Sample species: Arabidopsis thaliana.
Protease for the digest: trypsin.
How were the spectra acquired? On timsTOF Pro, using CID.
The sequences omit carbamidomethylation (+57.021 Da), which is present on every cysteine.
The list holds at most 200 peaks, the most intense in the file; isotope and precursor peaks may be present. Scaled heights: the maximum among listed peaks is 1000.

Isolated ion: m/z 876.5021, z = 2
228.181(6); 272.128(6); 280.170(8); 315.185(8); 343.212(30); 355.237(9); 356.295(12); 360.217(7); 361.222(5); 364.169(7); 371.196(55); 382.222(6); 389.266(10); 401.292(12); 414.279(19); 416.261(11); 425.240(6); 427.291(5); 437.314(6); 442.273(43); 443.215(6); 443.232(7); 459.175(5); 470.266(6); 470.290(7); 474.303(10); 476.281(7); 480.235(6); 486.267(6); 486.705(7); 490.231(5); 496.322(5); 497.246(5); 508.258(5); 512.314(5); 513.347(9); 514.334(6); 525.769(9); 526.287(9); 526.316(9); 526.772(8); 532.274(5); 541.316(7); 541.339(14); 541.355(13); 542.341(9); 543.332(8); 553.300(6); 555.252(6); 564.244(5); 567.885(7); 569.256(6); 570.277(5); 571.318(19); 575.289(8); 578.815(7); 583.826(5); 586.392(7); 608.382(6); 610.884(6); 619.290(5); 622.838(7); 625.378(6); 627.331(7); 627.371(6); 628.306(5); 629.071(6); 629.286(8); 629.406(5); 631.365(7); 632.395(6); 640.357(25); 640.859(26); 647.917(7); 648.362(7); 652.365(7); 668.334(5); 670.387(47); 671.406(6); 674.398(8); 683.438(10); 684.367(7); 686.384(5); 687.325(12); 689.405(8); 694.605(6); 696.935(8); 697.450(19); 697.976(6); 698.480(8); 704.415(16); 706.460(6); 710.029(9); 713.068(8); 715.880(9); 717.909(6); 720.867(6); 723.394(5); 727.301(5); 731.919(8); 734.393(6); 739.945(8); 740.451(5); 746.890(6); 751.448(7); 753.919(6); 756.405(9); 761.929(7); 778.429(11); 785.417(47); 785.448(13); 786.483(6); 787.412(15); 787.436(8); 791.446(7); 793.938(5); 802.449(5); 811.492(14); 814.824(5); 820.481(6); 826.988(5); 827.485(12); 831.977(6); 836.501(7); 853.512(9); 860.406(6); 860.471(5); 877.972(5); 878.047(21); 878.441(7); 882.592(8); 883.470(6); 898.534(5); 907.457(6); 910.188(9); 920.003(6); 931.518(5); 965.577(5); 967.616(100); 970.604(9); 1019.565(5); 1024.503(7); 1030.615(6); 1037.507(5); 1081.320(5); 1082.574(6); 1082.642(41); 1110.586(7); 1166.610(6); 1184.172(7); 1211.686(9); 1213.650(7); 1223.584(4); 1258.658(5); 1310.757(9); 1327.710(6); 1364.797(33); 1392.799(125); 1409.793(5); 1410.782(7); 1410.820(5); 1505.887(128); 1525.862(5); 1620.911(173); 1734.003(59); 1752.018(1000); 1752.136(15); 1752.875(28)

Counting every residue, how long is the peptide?
A total of 15 residues.

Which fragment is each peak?
360.217 = y(3) +LDI, 586.392 = y(5) +LL, 967.616 = y(8) +PQR, 1082.642 = y(9) +D, 1211.686 = y(10) +E, 1310.757 = y(11) +V, 1409.793 = y(12) +V, 826.988 = y(14)²⁺ +KD, 442.273 = b(4), 541.339 = b(5) +V, 670.387 = b(6) +E, 785.417 = b(7) +D, 1166.610 = b(10) +PQR, 583.826 = b(10)²⁺, 640.357 = b(11)²⁺ +L, 1392.799 = b(12) +L, 1505.887 = b(13) +L, 1620.911 = b(14) +D, 853.512 = y(7)-NH3, 753.919 = y(13)-H2O²⁺, 425.240 = b(4)-NH3, 652.365 = b(6)-H2O, 497.246 = b(9)-NH3²⁺, 631.365 = b(11)-H2O²⁺, 802.449 = b(14)-NH3²⁺, 414.279 = a(4), 513.347 = a(5), 1364.797 = a(12), 1752.018 = parent, 382.222 = internal-PQR, 542.341 = b(5) iso1, 640.859 = b(11)²⁺ iso1

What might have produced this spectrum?
1. VKDVVEDPQRLLLDI | confident

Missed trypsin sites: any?
Missed sites: 2, after K2 and R10.